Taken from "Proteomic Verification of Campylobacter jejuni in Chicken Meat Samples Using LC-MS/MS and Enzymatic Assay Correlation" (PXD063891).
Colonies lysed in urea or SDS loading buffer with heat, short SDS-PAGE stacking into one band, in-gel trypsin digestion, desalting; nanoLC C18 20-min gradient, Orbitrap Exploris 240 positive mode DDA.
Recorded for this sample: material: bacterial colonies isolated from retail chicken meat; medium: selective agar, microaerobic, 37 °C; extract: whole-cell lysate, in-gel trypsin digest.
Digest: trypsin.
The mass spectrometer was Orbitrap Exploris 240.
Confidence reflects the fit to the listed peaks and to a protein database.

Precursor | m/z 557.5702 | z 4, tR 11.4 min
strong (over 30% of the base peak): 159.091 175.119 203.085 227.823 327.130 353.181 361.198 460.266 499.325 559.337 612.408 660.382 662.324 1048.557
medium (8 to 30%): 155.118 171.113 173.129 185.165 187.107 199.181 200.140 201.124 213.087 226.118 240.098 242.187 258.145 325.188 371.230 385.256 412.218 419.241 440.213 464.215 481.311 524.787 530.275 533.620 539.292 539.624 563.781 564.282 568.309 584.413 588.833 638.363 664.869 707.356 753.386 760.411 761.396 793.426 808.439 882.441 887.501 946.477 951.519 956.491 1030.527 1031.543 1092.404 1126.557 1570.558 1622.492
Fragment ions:
- y1 +R, 175.119
- y2 +W, 361.198
- y3 +V, 460.266
- y4 +V, 559.337
- y5 +T, 660.382
- y8 +GAY, 951.519
- y9 +P, 1048.557
- y9^2+, 524.787
- y10^2+ +K, 588.833
- y14^2+, 808.439
- y14^3+, 539.292
- b2 +KL, 242.187
- b5 +SVA, 499.325
- b6 +L, 612.408
- y9-17, 1031.543
- b5-18, 481.311
- a6, 584.413
- internal-VA, 171.113
- internal-LS-28, 173.129
- internal-SV, 187.107
- internal-LS, 201.124
- internal-PD, 213.087
- internal-PGA, 226.118
- internal-SVA, 258.145
- internal-PDN, 327.130
- internal-LSVA, 371.230
- internal-LPDN, 440.213
- internal-PDNLK, 568.309
- imm(W), 159.091
- y14^3+ isotope, 539.624
Top hit: KLSVALPDNLKPGAYTVVWR - 99%
Elemental formula: C104H167N27O27; Calculated mass: 2226.2525 Da; Matched intensity: 58%; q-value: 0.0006; Neutral mass: 2226.252 Da; Order taken from the database: K1-L2, S3-A5, P7-L10, G13-Y15